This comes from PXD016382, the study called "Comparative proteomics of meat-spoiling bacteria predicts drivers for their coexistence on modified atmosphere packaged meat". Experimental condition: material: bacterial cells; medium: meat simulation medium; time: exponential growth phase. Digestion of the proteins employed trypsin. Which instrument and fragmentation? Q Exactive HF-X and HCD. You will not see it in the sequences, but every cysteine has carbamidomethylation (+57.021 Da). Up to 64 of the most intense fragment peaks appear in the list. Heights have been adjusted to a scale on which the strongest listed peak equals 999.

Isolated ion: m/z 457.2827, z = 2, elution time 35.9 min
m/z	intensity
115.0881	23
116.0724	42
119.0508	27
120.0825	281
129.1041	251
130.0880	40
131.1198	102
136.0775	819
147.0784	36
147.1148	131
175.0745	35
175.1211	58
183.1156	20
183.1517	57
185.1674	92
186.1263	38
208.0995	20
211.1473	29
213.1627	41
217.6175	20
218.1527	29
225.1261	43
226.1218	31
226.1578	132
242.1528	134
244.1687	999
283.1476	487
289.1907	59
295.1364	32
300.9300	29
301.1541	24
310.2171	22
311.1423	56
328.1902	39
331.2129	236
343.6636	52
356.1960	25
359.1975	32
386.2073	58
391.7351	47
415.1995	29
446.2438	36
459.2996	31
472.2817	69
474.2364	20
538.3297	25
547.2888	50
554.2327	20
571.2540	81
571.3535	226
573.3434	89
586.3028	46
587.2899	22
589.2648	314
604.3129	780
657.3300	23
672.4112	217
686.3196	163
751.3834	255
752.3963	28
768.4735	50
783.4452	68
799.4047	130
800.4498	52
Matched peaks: [(147.1148, "y1"), (218.1527, "y2"), (289.1907, "y3"), (459.2996, "y5"), (573.3434, "y6"), (672.4112, "y7"), (242.1528, "b2"), (129.1041, "y1-18"), (130.0880, "y1-17"), (783.4452, "y8-17"), (225.1261, "b2-17")]
Best hit: IQVNGLAAK
How sure: fairly confident
Matched intensity: 14% | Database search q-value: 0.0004 | Protein: RQC P-site tRNA stabilizing factor (rqcP, A0A2R8A3D1) | Residues: 28-36 | Protein's organism: Carnobacterium divergens | Precursor neutral mass: 912.551 Da | Stretches of unproven order: I1-Q2, G5-L6